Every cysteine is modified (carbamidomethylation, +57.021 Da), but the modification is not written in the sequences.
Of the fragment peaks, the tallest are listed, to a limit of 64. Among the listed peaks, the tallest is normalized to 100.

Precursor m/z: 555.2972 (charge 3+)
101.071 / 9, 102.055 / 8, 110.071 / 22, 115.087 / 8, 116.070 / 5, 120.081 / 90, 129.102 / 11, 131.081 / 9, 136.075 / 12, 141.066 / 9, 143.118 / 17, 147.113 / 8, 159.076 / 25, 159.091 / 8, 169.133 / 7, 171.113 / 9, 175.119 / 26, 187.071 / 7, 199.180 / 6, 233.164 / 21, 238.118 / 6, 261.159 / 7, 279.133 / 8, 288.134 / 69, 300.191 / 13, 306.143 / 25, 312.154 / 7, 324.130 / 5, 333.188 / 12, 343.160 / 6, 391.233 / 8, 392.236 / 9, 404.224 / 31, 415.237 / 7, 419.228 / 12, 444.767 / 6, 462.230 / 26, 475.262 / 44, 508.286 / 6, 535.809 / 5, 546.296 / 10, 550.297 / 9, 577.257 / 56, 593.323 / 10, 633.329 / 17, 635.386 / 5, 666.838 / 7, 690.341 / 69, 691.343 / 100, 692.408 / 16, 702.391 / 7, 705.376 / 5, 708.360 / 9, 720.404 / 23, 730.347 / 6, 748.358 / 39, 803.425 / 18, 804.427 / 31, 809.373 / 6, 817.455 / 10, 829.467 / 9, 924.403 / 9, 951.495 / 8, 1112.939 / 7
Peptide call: GILLHADPVDSAAATGR (0.99)
Modifications: none
Precursor mass error: +0.5 ppm
Share of listed intensity explained: 27%
Bond coverage: 10 of 16
Observed mass: 1662.870 Da
Matched peaks:
475.26  y5
748.36  y8
404.22  y4
175.12  y1
720.40  b7
110.07  H immonium
633.33  y7
143.12  a2
692.41  a7
333.19  y3
546.30  y6
817.46  b8
171.11  b2
702.39  b7-H2O
312.15  int DPV
730.35  y8-H2O
324.13  int HAD

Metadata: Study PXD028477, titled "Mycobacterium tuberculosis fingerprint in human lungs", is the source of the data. Species in the dataset: Homo sapiens and Mycobacterium tuberculosis H37Rv. Protease used: trypsin. Mass spectrometer: Q Exactive HF-X.